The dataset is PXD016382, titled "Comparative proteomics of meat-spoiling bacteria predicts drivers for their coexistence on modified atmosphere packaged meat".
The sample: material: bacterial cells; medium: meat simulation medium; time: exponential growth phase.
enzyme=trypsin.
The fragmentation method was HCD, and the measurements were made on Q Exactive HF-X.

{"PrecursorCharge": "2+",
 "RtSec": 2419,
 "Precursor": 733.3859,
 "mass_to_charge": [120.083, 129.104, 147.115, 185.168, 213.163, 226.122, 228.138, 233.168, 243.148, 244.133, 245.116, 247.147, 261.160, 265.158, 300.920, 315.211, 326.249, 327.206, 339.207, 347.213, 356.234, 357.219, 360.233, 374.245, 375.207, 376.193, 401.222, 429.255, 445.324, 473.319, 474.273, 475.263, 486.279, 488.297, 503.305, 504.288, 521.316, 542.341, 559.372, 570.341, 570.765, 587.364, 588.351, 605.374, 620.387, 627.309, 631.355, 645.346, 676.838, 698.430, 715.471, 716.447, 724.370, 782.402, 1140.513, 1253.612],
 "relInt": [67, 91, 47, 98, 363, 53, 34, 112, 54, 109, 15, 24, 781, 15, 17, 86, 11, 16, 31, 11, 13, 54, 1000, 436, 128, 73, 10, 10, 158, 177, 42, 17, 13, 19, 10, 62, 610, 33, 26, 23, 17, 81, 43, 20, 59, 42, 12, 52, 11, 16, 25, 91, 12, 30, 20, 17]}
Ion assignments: y2 at 245.12, y3 at 401.22, y5 at 645.35, y6 at 782.40, y9 at 1140.51, y9++ at 570.77, y10 at 1253.61, y10++ at 627.31, y11++ at 676.84, b2 at 213.16, b3 at 326.25, a2 at 185.17, imm F at 120.08
Likeliest peptide: IVINEDHPFRPE (90%)
Modified residues: none
Chemical formula: C66H100N18O20
Monoisotopic mass: 1464.7361 Da
Error: +14.4 ppm
Cleavages seen: 7 of 11
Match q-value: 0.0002
From protein: 2'3' and 3'5' cyclic nucleotide monophosphates phosphodiesterase involved in biofilm formation (pdeB, A0A1D2KHD5)
Protein positions: 255-266
Measured neutral mass: 1464.757 Da
Order not fixed by the main ion series: N4-D6, P8-F9, P11-E12